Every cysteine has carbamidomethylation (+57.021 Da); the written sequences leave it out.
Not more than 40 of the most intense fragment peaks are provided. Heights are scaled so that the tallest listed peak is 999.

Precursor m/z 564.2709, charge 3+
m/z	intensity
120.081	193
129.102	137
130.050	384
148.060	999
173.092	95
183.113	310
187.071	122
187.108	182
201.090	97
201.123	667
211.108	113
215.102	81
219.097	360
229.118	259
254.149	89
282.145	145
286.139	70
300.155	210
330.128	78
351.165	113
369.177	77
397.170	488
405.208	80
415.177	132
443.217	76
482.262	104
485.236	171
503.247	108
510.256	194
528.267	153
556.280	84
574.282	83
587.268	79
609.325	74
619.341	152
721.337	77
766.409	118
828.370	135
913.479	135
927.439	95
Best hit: EVADLVDDIKDSATAE
Posterior probability: 90%
Could also be: none in contention
Mods: none
Formula: C70H115N17O31
Monoisotopic mass: 1689.7945 Da
Precursor error: -2.1 ppm
Bonds covered: 6 of 15
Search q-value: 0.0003
Protein's organism: Segatella baroniae
Neutral mass: 1689.791 Da
Residues whose order the peaks leave open: E1-V2, D4-L5, V6-I9, K10-T14
Peak labels: 130.05 is y1-18 | 148.06 is y1 | 173.09 is internal-AT | 187.07 is internal-AD | 201.12 is a2 | 211.11 is b2-18 | 219.10 is y2 | 229.12 is b2 | 282.15 is b3-18 | 286.14 is internal-VAD | 300.16 is b3 | 330.13 is internal-VDD | 397.17 is b4-18 | 443.22 is internal-DLVD | 510.26 is b5-18 | 528.27 is b5 | 609.33 is b6-18 | 721.34 is y7
Likely also present: DVFFTIGSNK [z=2] - 215.10 is b2 | 405.21 is y4 | 619.34 is y6 | 766.41 is y7 | 913.48 is y8

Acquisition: The specimen is from Segatella baroniae B14. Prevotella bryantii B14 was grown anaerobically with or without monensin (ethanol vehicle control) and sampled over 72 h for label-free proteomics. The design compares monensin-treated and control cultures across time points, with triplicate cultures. The sample: strain: B14; material: cells; medium: M2-B. Digestion protease: trypsin. Acquisition details: instrument Q Exactive HF, fragmentation HCD.